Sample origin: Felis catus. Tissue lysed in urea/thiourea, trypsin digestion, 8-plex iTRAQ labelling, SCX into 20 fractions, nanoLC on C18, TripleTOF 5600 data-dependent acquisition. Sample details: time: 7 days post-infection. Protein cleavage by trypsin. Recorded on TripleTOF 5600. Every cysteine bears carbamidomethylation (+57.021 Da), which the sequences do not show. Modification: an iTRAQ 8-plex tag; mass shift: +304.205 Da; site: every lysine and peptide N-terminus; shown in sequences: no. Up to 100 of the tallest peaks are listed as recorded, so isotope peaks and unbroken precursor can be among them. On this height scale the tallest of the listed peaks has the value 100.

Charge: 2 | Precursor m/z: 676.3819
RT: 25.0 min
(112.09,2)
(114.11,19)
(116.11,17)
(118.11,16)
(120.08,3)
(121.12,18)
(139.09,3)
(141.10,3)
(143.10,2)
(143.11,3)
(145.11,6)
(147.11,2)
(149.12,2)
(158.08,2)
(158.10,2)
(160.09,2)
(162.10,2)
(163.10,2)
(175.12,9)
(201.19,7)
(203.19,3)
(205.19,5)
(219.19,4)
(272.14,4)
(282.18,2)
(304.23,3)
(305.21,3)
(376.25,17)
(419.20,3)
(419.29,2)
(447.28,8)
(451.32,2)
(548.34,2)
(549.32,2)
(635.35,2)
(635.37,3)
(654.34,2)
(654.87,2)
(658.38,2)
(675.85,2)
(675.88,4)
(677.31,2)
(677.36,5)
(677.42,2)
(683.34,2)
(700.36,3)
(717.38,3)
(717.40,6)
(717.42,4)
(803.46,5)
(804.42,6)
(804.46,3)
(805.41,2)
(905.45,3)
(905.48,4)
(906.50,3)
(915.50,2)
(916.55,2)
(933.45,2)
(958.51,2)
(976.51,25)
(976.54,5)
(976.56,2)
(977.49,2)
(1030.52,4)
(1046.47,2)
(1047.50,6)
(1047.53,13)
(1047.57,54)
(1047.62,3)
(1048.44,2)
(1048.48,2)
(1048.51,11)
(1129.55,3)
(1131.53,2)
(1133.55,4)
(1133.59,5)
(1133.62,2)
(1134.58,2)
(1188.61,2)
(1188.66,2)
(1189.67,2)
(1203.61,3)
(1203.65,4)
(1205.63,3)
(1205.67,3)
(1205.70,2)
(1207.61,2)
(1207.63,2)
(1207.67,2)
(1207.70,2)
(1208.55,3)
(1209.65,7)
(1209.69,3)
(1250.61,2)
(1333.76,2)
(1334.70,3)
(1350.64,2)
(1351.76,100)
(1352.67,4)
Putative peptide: AATSPALFNR
Estimated confidence: 99%
Modified residues: only the fixed ones; Calculated monoisotopic mass: 1350.7563 Da; Explained intensity: 46%; Cleavages seen: 7 of 9; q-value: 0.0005; Protein match: AAA+ ATPase domain-containing protein (DYNC1H1, A0ABI7XU61); Residues: 3079-3088; Taxon: Felis catus; Neutral mass: 1350.749 Da; Order not fixed by the main ion series: P5-A6, F8-N9
Fragment assignments: tag reporter 114.11, tag reporter 116.11, tag reporter 118.11, y1-NH3 158.10, y1 175.12, y2-NH3 272.14, b1 376.25, y3-NH3 419.20, a2 419.29, b2 447.28, b3 548.34, y4 549.32, b4 635.37, y6-NH3 700.36, y6 717.40, b6 803.46, y7 804.42, b6 13C 804.46, y8 905.48, b7 916.55, y9-H2O 958.51, y9 976.51, prec 1351.76